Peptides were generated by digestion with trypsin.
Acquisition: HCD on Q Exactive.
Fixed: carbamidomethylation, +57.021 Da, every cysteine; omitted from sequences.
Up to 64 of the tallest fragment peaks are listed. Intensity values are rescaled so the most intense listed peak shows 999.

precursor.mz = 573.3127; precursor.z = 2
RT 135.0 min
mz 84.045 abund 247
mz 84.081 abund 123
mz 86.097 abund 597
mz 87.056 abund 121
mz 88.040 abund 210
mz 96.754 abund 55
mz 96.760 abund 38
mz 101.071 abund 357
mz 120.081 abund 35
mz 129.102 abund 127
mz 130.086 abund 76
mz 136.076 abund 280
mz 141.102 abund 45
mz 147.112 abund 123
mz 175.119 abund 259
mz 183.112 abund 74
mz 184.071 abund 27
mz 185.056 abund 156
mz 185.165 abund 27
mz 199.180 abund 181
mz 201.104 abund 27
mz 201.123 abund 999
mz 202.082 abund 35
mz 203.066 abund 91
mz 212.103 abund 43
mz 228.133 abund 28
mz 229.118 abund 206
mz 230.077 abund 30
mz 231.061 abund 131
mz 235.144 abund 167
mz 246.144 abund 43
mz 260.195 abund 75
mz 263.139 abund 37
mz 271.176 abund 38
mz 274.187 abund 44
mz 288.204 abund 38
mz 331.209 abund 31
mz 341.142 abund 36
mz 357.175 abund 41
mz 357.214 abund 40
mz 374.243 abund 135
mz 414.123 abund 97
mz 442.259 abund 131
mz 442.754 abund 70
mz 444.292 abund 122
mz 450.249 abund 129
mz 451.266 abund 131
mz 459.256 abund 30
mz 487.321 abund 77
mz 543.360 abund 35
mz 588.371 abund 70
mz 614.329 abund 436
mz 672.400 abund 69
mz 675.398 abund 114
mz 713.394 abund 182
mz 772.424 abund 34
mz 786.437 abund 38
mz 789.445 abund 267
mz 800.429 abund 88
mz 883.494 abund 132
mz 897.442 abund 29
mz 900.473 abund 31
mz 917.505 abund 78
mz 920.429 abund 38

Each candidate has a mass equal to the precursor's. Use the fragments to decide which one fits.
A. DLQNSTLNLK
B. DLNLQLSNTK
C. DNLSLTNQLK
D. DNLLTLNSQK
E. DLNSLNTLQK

Choose A, DLQNSTLNLK.

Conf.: 99%
Peak assignments: 147.112 (y1); 260.195 (y2); 374.243 (y3); 487.321 (y4); 588.371 (y5); 675.398 (y6); 789.445 (y7); 917.505 (y8); 459.256 (y8++); 229.118 (b2); 357.175 (b3); 129.102 (y1-H2O); 130.086 (y1-NH3); 357.214 (y3-NH3); 772.424 (y7-NH3); 900.473 (y8-NH3); 450.249 (y8-H2O++); 88.040 (a1); 201.123 (a2); 184.071 (internal NS-H2O); 202.082 (internal NS); 228.133 (internal LN); 84.045 (imm Q-NH3); 84.081 (imm K-NH3); 86.097 (imm L/I); 87.056 (imm N); 101.071 (imm Q)